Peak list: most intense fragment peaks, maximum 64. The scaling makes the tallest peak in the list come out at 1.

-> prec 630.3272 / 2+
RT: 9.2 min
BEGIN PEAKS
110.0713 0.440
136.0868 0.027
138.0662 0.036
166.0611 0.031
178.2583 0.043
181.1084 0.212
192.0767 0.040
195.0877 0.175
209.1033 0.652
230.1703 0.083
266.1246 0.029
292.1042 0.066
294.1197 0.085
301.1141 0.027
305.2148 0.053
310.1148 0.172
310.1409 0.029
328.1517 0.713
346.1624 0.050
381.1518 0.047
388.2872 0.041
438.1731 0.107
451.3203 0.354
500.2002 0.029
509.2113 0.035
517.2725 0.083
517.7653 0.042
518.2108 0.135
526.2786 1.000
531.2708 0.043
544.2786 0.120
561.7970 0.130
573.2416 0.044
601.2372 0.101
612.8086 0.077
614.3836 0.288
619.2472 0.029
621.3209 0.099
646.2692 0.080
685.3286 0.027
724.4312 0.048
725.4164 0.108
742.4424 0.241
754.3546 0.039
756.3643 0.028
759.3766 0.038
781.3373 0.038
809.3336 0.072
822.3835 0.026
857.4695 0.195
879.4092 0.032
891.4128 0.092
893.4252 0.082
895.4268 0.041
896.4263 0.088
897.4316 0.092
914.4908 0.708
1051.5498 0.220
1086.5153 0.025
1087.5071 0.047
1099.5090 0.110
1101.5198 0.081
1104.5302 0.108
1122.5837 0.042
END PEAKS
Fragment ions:
ion	m/z
y1	451.32
y2	614.38
y3	742.44
y4	857.47
y5	914.49
y6	1051.55
y6²⁺	526.28
y7	1122.58
y7²⁺	561.80
b2	209.10
b3	346.16
b5	518.21
b6	646.27
b7	809.33
y3-H2O	724.43
y3-NH3	725.42
y6-H2O²⁺	517.27
y6-NH3²⁺	517.77
b3-H2O	328.15
b5-H2O	500.20
a2	181.11
a7	781.34
parent-H2O²⁺	621.32
internal-HG	195.09
internal-AHG	266.12
internal-GDQ	301.11
internal-HGD	310.11
internal-AHGD	381.15
internal-HGDQ	438.17
imm. H	110.07
tag ion	305.21
Assignment: HAHGDQYK(tmtpro) - near certain
Modified residues: a TMTpro tag on K8
Molecular formula: C49[13C]7H83N15[15N]2O16
Matched intensity: 78%
Bond coverage: 7 of 7
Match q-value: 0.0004
Protein: Isocitrate dehydrogenase [NADP], mitochondrial (Idh2, P54071)
Species: Mus musculus
Order not fixed by the main ion series: none

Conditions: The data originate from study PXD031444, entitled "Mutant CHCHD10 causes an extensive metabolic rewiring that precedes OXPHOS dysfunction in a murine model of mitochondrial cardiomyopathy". The sample comes from Mus musculus. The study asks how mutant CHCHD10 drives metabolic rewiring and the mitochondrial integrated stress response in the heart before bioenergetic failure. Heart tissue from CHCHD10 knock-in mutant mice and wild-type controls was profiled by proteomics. Conditions of this sample: material: heart. The proteins underwent trypsin digestion. Data were collected with HCD fragmentation on Orbitrap Fusion Lumos.